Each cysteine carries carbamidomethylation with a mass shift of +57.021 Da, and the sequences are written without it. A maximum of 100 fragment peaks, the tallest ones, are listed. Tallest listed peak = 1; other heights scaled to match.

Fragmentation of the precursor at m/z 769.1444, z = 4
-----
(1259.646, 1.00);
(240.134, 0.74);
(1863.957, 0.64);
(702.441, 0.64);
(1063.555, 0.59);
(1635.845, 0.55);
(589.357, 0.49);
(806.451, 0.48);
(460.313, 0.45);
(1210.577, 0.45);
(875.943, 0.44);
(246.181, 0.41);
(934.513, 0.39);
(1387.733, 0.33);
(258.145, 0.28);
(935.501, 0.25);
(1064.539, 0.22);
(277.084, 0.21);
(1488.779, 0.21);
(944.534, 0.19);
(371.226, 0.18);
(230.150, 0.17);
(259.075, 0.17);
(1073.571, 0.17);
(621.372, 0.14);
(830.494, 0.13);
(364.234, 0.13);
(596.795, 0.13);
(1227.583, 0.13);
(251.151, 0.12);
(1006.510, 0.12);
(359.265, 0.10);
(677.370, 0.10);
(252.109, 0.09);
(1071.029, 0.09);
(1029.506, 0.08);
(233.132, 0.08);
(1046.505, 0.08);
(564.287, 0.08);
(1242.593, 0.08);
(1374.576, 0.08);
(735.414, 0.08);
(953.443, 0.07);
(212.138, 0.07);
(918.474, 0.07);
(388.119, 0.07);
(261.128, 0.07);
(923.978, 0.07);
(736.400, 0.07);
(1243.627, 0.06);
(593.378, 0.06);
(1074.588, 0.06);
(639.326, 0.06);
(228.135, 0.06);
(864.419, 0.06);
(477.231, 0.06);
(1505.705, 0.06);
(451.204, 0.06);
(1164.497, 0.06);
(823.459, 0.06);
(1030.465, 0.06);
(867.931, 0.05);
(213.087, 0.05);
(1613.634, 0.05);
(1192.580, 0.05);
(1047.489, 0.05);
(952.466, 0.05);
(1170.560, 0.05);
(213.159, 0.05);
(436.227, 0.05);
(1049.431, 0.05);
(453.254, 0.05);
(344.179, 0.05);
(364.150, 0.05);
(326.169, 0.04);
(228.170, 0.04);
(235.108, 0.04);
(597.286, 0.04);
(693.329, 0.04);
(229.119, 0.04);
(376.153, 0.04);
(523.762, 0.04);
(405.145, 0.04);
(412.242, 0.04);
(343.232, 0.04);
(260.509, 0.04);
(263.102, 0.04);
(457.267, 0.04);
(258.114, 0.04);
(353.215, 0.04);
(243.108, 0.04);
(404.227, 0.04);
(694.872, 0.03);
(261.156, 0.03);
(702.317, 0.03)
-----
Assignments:
| m/z | ion |
|---|---|
| 1259.646 | y11 |
| 240.134 | b3-H2O |
| 1863.957 | y16 |
| 702.441 | y6 |
| 1063.555 | b10 |
| 1635.845 | y14 |
| 589.357 | y5 |
| 806.451 | b8 |
| 460.313 | y4 |
| 1210.577 | b11 |
| 875.943 | y15(2+) |
| 246.181 | y2 |
| 934.513 | b9 |
| 1387.733 | y12 |
| 258.145 | b3 |
| 277.084 | internal EM[+15.9949] |
| 1488.779 | y13 |
| 944.534 | y8 |
| 371.226 | b4 |
| 230.150 | a3 |
| 259.075 | internal EM[+15.9949]-H2O |
| 1073.571 | y9 |
| 621.372 | b6 |
| 830.494 | y7 |
| 364.234 | internal LLH |
| 596.795 | b11-H2O(2+) |
| 251.151 | internal LH |
| 359.265 | y3 |
| 252.109 | internal HN |
| 233.132 | internal M[+15.9949]L-CO |
| 735.414 | b7 |
| 261.128 | internal M[+15.9949]L |
| 923.978 | y16-NH3(2+) |
| 736.400 | y13-NH3(2+) |
| 593.378 | a6 |
| 477.231 | internal LDFT |
| 451.204 | internal HNAQ |
| 1192.580 | b11-H2O |
| 213.159 | internal VL |
| 436.227 | internal LHNA |
| 344.179 | internal LET |
| 364.150 | internal DFT |
| 326.169 | internal LET-H2O |
| 228.170 | y2-H2O |
| 235.108 | internal DF-CO |
| 597.286 | b11-NH3(2+) |
| 229.119 | internal LD |
| 376.153 | internal M[+15.9949]LD |
| 523.762 | b10-NH3(2+) |
| 405.145 | internal QEM[+15.9949] |
| 343.232 | a4 |
| 263.102 | internal DF |
| 457.267 | internal LETI |
| 353.215 | b4-H2O |
| 243.108 | internal NQ |
Match: GTVLLHNAQEM[+15.9949]LDFTKGEENQLETIVK
Confidence in the match: confident
PTMs: oxidation on M11; Molecular formula: C133H217N35O46S; Theoretical neutral mass: 3072.5438 Da; Precursor mass error: +1.5 ppm; Backbone bonds with an ion: 21 of 26; Protein match: T-complex protein 1 subunit theta (SMACR_01988, A0A8S8ZQT0); Protein positions: 255-281

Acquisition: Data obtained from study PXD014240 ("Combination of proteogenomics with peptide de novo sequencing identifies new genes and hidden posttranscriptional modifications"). Organism(s): Sordaria macrospora. The digest was prepared with trypsin.